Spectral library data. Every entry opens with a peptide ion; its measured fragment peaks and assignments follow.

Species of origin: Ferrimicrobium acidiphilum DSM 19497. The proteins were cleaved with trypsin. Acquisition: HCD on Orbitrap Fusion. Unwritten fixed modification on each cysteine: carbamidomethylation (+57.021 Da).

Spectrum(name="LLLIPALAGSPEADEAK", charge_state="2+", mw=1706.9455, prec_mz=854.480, ions={139.511: 3, 139.623: 1, 157.490: 1, 169.096: (1, "int. PA"), 169.163: 1, 173.391: 15, 199.180: (5, "a2"), 227.176: (16, "b2"), 228.133: 2, 282.178: 1, 295.239: 1, 327.203: 2, 340.260: (38, "b3"), 425.348: (6, "a4"), 453.344: (7, "b4"), 508.354: 2, 541.864: 1, 617.818: 2, 621.437: (5, "b6"), 628.314: (16, "y13(2+)"), 684.856: (4, "y14(2+)"), 685.344: 2, 692.471: 3, 759.352: (5, "y7"), 846.383: (3, "y8"), 863.582: 2, 903.406: (13, "y9"), 974.445: (12, "y10"), 1027.475: 2, 1087.524: (7, "y11"), 1093.540: 2, 1150.549: 4, 1158.561: (2, "y12"), 1237.592: (2, "y13-18"), 1255.618: (100, "y13"), 1256.312: 2, 1263.638: 4, 1283.674: 2, 1368.693: (3, "y14"), 1481.800: (2, "y15"), 1482.781: 2, 1499.773: 2})
Est. probability: 99%

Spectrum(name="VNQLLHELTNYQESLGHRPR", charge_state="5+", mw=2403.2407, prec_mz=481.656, ions={173.129: 3, 173.396: 12, 181.097: 2, 197.092: (2, "b2-17"), 214.118: (5, "b2"), 233.092: 3, 243.110: (3, "int. NQ"), 250.118: 3, 253.119: 3, 272.172: (4, "y2"), 311.681: (6, "y5(2+)"), 342.178: (4, "b3"), 354.522: 3, 354.857: 4, 368.222: (7, "y6(2+)"), 403.534: 3, 409.209: (3, "b7-17(2+)"), 411.739: (44, "y7(2+)"), 414.884: (4, "y10(3+)"), 417.728: (4, "b7(2+)"), 451.762: 3, 458.740: 3, 460.271: 11, 466.253: 3, 467.255: (14, "y8-18(2+)"), 472.275: 4, 475.269: 2, 476.260: (100, "y8(2+)"), 493.274: (2, "int. LLHE"), 515.786: (9, "b9-18(2+)"), 522.771: 16, 524.792: (4, "b9(2+)"), 525.282: 3, 531.283: (5, "y9-18(2+)"), 531.777: (48, "y9-17(2+)"), 540.289: (51, "y9(2+)"), 545.280: 3, 564.289: 5, 572.808: (3, "b10-18(2+)"), 573.308: (6, "b10-17(2+)"), 581.816: (5, "b10(2+)"), 582.314: (6, "b10(2+) 13C"), 604.306: 7, 605.318: (5, "y5-17"), 606.337: 2, 613.319: 3, 613.643: 3, 621.821: (11, "y10(2+)"), 663.346: (4, "b11(2+)"), 678.836: (4, "y11(2+)"), 705.400: (3, "b6"), 729.368: (3, "y12(2+)"), 735.391: 4, 777.393: (3, "y13-17(2+)"), 817.442: 4, 834.444: (7, "b7"), 848.461: 3, 931.499: 8, 947.526: (9, "b8"), 949.512: 7, 1030.560: (8, "b9-18"), 1032.546: 3, 1048.573: (10, "b9"), 1162.609: (6, "b10")})
Est. probability: 99%